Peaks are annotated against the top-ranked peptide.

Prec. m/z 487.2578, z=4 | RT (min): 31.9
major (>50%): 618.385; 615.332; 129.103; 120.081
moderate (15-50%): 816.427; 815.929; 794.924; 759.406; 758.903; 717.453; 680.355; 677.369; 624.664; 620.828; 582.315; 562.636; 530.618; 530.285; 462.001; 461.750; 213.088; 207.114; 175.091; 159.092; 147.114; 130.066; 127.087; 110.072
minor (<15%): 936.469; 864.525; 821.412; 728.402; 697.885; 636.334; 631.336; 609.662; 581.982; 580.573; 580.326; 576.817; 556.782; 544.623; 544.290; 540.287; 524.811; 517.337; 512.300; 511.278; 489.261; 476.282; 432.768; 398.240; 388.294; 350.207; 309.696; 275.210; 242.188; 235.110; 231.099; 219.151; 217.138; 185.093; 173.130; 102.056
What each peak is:
556.782,y8++
620.828,y9++
677.369,y10++
758.903,y11++
815.929,y12++
544.290,y12+++
581.982,y13+++
530.285,b9-NH3++
175.091,a2
102.056,imm. E
120.081,imm. F
544.623,y12+++ M+1
582.315,y13+++ M+1
759.406,y11++ M+1
816.427,y12++ M+1
Hits:
#1 AMLNYLKELDFNRYR (good, 90%)
Modified residues: none
Calculated mass: 1944.9880 Da
Intensity explained: 27%
Cleavages seen: 6 of 14
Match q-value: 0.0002
Source protein: Small ribosomal subunit protein uS15 (rpsO, A0A8S0VY29)
Residues: 64-78
Species: Acididesulfobacillus acetoxydans
Measured neutral mass: 1945.002 Da

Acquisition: Origin (species): Acididesulfobacillus acetoxydans. Conditions of this sample: strain: DSM 29876; material: cells; medium: anoxic basal medium with glycerol and yeast extract; time: mid-exponential phase; treatment: sulfate as electron acceptor (20 mM sulfate). Protease used: trypsin. Fragment spectra were generated by HCD and measured on Orbitrap Exploris 480.